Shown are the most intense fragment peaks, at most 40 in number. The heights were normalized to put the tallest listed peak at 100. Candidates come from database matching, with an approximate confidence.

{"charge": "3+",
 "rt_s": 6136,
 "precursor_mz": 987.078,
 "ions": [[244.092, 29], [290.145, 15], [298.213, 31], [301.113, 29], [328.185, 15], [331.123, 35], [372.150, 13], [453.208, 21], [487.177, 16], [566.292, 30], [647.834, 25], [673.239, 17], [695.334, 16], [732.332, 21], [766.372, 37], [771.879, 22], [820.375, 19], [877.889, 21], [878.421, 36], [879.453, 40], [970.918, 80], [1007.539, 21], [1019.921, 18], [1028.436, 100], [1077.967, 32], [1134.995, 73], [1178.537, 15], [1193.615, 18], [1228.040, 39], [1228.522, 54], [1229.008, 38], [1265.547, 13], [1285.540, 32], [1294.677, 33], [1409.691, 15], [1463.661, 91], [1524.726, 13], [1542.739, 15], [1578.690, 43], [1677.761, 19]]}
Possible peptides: {"SSSGADGENVDGEDDDDTGEKLAELYDR": 0.99}
PTMs: none | Calculated monoisotopic mass: 2958.2123 Da | Bonds covered: 17 of 27 | Order taken from the database: S1-A5, D6-E8, G12-E13, G19-K21, D27-R28
Peak labels:
244.092,b(3)-H2O
290.145,y(2)
301.113,b(4)-H2O
331.123,SGAD internal
372.150,b(5)-H2O
453.208,y(3)
487.177,b(6)-H2O
566.292,y(4)
647.834,y(11)^2+
673.239,b(8)-H2O
695.334,y(5)
766.372,y(6)
820.375,y(14)^2+
877.889,y(15)^2+
879.453,y(7)
970.918,y(17)^2+
1019.921,y(18)-NH3^2+
1028.436,y(18)^2+
1077.967,y(19)^2+
1134.995,y(20)^2+
1193.615,y(10)
1285.540,y(23)^2+
1409.691,y(12)
1524.726,y(13)
Likely interfering peptide: LAIVDPTSGDQPLYNEDK [z=2] - b(3) 298.213, y(7) 878.421, y(10) 1178.537, y(13) 1463.661, y(14) 1578.690, y(15) 1677.761

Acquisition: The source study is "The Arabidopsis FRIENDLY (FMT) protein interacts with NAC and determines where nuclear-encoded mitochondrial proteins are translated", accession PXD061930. The sample was sourced from Arabidopsis thaliana. Sample conditions: material: seedlings; time: 8 days growth, 6 h biotin labelling; medium: liquid medium; extract: streptavidin-purified biotinylated proteins, on-bead trypsin digest. Cleaved with trypsin. The spectra were recorded on Q Exactive Plus.